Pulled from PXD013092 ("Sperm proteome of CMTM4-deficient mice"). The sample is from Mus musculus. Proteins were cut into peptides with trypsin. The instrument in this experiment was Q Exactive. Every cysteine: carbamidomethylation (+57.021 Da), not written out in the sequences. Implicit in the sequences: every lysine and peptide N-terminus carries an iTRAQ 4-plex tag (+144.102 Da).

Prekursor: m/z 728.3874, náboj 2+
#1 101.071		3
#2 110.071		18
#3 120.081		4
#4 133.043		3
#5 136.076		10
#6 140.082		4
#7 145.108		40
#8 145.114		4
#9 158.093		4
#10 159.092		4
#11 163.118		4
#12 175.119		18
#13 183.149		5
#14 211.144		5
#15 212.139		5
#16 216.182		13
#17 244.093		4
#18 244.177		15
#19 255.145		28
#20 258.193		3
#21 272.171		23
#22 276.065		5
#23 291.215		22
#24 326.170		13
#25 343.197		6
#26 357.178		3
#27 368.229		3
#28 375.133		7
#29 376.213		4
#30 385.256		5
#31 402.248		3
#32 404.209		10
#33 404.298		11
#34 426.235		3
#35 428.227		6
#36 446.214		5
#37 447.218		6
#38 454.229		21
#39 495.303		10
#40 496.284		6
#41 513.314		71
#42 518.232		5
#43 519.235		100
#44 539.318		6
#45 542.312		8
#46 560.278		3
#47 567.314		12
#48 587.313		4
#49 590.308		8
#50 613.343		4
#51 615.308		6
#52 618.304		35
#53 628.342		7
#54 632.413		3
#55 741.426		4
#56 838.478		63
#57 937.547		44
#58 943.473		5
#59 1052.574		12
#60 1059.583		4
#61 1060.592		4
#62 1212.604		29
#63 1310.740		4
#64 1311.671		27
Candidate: VCDVPLDQLPR
Probability correct: 99%
Molecular formula: C60[13C]3H106N17[15N]O19S | Calculated monoisotopic mass: 1454.7673 Da | Backbone bonds with an ion: 10 of 10 | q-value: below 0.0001 | From protein: Bisphosphoglycerate mutase (Bpgm, P15327) | Residues: 144-154
What each peak is: [(175.119, "y1+"), (272.171, "y2+"), (385.256, "y3+"), (513.314, "y4+"), (628.342, "y5+"), (741.426, "y6+"), (838.478, "y7+"), (937.547, "y8+"), (1052.574, "y9+"), (1212.604, "y10+"), (244.177, "b1+"), (404.209, "b2+"), (519.235, "b3+"), (618.304, "b4+"), (943.473, "b7+"), (158.093, "y1-NH3+"), (255.145, "y2-NH3+"), (368.229, "y3-NH3+"), (495.303, "y4-H2O+"), (496.284, "y4-NH3+"), (216.182, "a1+"), (376.213, "a2+"), (590.308, "a4+"), (183.149, "PL-CO internal"), (211.144, "PL internal"), (244.093, "DQ internal"), (276.065, "CD internal"), (326.170, "PLD internal"), (357.178, "LDQ internal"), (375.133, "CDV internal"), (454.229, "PLDQ internal"), (567.314, "PLDQL internal"), (101.071, "Q immonium"), (133.043, "C(cam) immonium"), (145.108, "tag ion")]